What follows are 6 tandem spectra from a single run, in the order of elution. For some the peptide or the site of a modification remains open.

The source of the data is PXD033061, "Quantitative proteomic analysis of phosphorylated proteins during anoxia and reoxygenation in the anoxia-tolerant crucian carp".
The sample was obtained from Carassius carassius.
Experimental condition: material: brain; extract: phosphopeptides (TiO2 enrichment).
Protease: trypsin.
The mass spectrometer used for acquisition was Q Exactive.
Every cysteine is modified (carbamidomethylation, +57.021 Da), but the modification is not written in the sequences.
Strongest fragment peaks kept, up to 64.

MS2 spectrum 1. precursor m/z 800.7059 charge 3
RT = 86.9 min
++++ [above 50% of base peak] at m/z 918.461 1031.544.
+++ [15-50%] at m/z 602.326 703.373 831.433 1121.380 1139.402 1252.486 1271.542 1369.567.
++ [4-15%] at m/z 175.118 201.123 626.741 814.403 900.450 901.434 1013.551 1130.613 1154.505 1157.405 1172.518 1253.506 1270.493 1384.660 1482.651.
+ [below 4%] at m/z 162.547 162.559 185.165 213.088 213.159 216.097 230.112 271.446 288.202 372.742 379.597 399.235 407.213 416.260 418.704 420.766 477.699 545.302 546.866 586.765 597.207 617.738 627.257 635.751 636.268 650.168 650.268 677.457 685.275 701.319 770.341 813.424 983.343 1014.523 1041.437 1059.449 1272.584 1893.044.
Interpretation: DLNRSDS(+79.97)DSSLVISQTGEQLR
Estimated confidence: 95%
Elemental formula: C93H159N30O42P; Protein: Stromal interaction molecule 1-like isoform X1 (LOC113114907, A0A6P6QWL4)
Interpreted peaks: 918.46 (y8), 1031.54 (y9), 1139.40 (b10-H2O), 703.37 (y6), 602.33 (y5), 1369.57 (b12), 831.43 (y7), 1252.49 (b11-H2O), 1157.41 (b10), 1172.52 (b11-H3PO4), 1270.49 (b11), 900.45 (y8-H2O), 1130.61 (y10), 814.40 (y7-NH3), 1482.65 (b13), 626.74 (b11-H2O(2+)), 175.12 (y1), 901.43 (y8-NH3), 201.12 (a2), 1384.66 (b13-H3PO4), 983.34 (b8), 545.30 (y4), 586.77 (b11-H3PO4(2+)), 813.42 (y7-H2O), 416.26 (y3), 185.17 (internal LV-CO), 1014.52 (y9-NH3), 216.10 (internal SQ), 288.20 (y2), 685.28 (b12(2+)), 770.34 (b7-H3PO4), 407.21 (y7-H2O(2+)), 701.32 (b6), 635.75 (b11(2+)), 213.16 (internal LV), 399.24 (y3-NH3), 230.11 (internal QT)

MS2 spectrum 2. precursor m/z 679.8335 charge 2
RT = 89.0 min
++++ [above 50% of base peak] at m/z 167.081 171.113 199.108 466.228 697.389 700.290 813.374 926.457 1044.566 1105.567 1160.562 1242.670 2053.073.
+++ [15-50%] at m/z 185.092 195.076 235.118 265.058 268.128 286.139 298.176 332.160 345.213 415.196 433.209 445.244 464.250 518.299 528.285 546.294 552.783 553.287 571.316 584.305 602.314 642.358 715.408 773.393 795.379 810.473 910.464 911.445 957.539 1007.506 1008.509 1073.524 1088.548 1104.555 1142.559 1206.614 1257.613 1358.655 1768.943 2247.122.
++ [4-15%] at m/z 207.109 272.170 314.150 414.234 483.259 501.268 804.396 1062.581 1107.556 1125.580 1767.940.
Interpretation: TPSFIITSS(+79.97)PTK
Estimated confidence: 95%
Elemental formula: C58H96N13O22P; Protein: Palmdelphin isoform X1 (palmdb, A0A6P6JF50)
Interpreted peaks: 199.11 (b2), 813.37 (y7), 926.46 (y8), 171.11 (a2), 167.08 (internal PS-H2O), 1160.56 (y10), 700.29 (y6), 1257.61 (y11), 345.21 (y3), 1073.52 (y9), 1358.66 (parent), 433.21 (b4), 268.13 (b3-H2O), 546.29 (b5), 415.20 (b4-H2O), 445.24 (internal PSFI), 602.31 (y6-H3PO4), 518.30 (a5), 286.14 (b3), 332.16 (internal PSF), 1142.56 (y10-H2O), 265.06 (internal S(+79.97)P), 185.09 (internal PS), 528.29 (b5-H2O), 414.23 (y4-H3PO4), 501.27 (y5-H3PO4), 1062.58 (y10-H3PO4), 314.15 (internal PSF-H2O)

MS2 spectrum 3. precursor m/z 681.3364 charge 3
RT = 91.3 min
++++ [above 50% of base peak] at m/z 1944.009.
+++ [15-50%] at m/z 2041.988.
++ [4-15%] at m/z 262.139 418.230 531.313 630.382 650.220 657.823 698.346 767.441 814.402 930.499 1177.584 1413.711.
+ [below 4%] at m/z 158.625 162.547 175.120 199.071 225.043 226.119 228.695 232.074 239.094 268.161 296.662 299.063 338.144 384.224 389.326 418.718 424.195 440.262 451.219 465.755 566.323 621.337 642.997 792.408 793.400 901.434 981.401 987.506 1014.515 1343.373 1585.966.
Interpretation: RTLS(+79.97)TSGESLYHVLGVDK
Estimated confidence: 50%
Other candidates: RT(+79.97)LSTSGESLYHVLGVDK (20%); RTLSTS(+79.97)GESLYHVLGVDK (20%); RTLST(+79.97)SGESLYHVLGVDK (10%)
Protein: DnaJ homolog subfamily C member 5 (LOC113076448, A0A6P6N773)
Interpreted peaks for the leading candidate: 2041.99 (parent), 630.38 (y6), 930.50 (y8), 1177.58 (b11-H3PO4), 767.44 (y7), 531.31 (y5), 418.23 (y4), 814.40 (b8-H3PO4), 1413.71 (b13-H3PO4), 262.14 (y2), 657.82 (b12-H3PO4(2+)), 1014.52 (b10-H3PO4), 901.43 (b9-H3PO4), 981.40 (b9-H2O), 792.41 (b15-H3PO4(2+)), 440.26 (b4-H3PO4), 465.76 (y8(2+)), 384.22 (y7(2+)), 451.22 (b9-H3PO4(2+))

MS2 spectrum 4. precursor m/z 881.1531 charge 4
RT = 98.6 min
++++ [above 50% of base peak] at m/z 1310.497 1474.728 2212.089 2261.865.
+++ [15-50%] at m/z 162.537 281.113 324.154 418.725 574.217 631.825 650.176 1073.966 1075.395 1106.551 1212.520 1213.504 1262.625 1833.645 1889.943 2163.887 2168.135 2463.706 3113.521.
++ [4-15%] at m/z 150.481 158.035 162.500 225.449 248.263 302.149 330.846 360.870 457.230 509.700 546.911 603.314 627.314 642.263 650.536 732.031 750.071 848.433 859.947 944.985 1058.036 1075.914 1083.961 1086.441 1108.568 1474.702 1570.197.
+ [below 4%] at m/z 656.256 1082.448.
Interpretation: RGGWHS(+79.97)QEEYPPEPGFLPDGPPLSEHELQR
Estimated confidence: 90%
Elemental formula: C154H222N43O51P; Protein: Regulating synaptic membrane exocytosis protein 2 isoform X1 (rims2a, A0A6P6R1R2)
Interpreted peaks: 1474.73 (y13), 2212.09 (y20), 1310.50 (b10), 574.22 (b9(2+)), 1106.55 (y20(2+)), 1212.52 (b10-H3PO4), 631.83 (y11(2+)), 1262.63 (y11), 324.15 (internal PPE), 1108.57 (y9), 1058.04 (y19(2+)), 944.99 (y17(2+)), 509.70 (b8(2+)), 603.31 (y10(2+)), 302.15 (internal PGF), 627.31 (internal PGFLPD), 457.23 (b4)

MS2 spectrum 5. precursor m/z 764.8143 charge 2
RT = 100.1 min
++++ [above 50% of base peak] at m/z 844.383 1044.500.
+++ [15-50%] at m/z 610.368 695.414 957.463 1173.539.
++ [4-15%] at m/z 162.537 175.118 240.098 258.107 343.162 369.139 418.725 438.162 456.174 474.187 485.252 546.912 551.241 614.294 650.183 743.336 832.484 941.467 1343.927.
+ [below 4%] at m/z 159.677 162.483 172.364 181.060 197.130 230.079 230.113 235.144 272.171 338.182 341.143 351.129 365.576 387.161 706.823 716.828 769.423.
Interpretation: S(+79.97)STESITEEFYR
Estimated confidence: 50%
Other candidates: SS(+79.97)TESITEEFYR (40%)
Interpreted peaks for the leading candidate: 844.38 (y6), 1044.50 (y8), 957.46 (y7), 1173.54 (y9), 743.34 (y5), 485.25 (y3), 614.29 (y4), 175.12 (y1), 258.11 (b3-H3PO4), 474.19 (b5-H3PO4), 338.18 (y2)

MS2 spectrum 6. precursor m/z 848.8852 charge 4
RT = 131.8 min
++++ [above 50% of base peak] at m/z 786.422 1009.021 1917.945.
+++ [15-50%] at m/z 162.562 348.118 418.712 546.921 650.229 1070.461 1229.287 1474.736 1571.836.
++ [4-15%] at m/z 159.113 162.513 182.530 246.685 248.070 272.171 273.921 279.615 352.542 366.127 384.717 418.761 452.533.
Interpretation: DSYMQEFDTCVVSCVPAELTLENN(+0.98)GKKEK
Estimated confidence: 45%
Other candidates: DSYMQEFDTCVVSCVPAELTLEN(+0.98)NGKKEK (10%)
Interpreted peaks for the leading candidate: 786.42 (y14(2+)), 1009.02 (y18(2+)), 1917.95 (y17), 1571.84 (y14), 348.12 (b3-H2O), 366.13 (b3), 248.07 (internal SC)